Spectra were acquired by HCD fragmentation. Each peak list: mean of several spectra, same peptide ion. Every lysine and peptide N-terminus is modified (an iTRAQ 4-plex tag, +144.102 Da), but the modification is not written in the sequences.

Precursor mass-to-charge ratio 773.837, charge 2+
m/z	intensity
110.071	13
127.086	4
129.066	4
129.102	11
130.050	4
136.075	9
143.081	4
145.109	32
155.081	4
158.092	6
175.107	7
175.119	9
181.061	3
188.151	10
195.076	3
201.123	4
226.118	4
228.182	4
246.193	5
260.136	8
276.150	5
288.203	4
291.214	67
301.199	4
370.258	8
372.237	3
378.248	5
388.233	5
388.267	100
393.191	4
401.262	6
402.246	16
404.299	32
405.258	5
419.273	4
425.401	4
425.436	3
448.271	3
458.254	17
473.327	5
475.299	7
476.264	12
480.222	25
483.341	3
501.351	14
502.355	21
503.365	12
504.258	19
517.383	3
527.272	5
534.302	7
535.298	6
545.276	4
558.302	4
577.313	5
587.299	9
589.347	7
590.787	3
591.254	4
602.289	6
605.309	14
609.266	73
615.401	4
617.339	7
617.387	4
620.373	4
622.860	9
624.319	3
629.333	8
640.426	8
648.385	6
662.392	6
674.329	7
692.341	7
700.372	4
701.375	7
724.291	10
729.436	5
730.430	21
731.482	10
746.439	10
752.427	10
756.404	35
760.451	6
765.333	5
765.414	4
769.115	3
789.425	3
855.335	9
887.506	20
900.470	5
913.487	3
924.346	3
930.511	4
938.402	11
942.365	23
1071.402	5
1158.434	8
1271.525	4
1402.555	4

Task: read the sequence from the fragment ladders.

The precursor m/z of 773.837 at charge 2+ translates to a neutral mass of 1545.659 Da.

In the y series, reading runs from the C-terminus and begins at water plus a proton (19.018):
y1 175.119: +156.101 = R
y3 393.191: +218.072 = possibly A + M(+15.99), or M + S (order not shown)
y4 480.222: +87.031 = S
y5 609.266: +129.044 = E
y6 724.291: +115.025 = D
y7 855.335: +131.044 = M
y8 942.365: +87.030 = S
y9 1071.402: +129.037 = E
y10 1158.434: +87.032 = S
y11 1271.525: +113.091 = L/I
Mass difference, last y ion to MH+: 275.14 = M with the terminal +144.10

The b ions, taken from the N-terminus, build up from a proton (1.007):
b1 276.150: +275.143 = M with the terminal +144.10
b3 476.264: +200.114 = possibly L/I + S, or T + V (order not shown)
b4 605.309: +129.045 = E
b5 692.341: +87.032 = S
b7 938.402: +246.061 = possibly D + M (order not shown)

These singly charged ions give only part of the sequence: MLSESMDES(218.072 Da)R. Each L may be isoleucine.

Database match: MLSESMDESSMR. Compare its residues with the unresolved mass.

218.072 = SM (calculated 218.073)
Peptide mass: 1545.660 Da (calculated).

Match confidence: 99%
Labelled peaks: 145.109 (intact tag), 158.092 (y1-NH3), 175.119 (y1), 276.150 (b1), 393.191 (y3), 448.271 (a3), 458.254 (b3-H2O), 476.264 (b3), 480.222 (y4), 577.313 (a4), 587.299 (b4-H2O), 591.254 (y5-H2O), 605.309 (b4), 609.266 (y5), 674.329 (b5-H2O), 692.341 (b5), 724.291 (y6), 855.335 (y7), 924.346 (y8-H2O), 938.402 (b7), 942.365 (y8), 1071.402 (y9), 1158.434 (y10), 1271.525 (y11)